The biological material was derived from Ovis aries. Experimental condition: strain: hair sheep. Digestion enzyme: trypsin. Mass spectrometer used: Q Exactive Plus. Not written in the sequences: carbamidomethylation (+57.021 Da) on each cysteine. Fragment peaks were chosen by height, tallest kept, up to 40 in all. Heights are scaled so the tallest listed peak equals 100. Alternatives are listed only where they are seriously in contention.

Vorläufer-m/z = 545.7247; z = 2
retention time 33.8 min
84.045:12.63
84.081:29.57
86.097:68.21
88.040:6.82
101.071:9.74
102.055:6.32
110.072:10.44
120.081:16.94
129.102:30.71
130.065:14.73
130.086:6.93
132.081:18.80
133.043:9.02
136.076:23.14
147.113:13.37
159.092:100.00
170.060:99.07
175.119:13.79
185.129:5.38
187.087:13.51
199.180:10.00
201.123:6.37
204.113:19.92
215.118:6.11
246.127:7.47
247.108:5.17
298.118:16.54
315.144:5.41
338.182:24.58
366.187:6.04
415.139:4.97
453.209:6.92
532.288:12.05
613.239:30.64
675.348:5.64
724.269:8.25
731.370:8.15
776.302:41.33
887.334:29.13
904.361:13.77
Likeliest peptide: WQYCDRY
Assignment confidence: 99%
Could also be: -
Mods: only the fixed ones; Chemical formula: C49H63N13O14S; Intensity explained: 42%; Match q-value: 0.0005; Neutral mass: 1089.435 Da; Termini: one end was not made by the enzyme; Order not fixed by the main ion series: R6-Y7
Peak identities:
imm(W)	159.092
y5	776.302
y4	613.239
y6-NH3	887.334
y2	338.182
imm(Y)	136.076
b2-NH3	298.118
y6	904.361
imm(Q-NH3)	84.045
imm(Q)	101.071
imm(C(cam))	133.043
y3	453.209
imm(D)	88.040
b2	315.144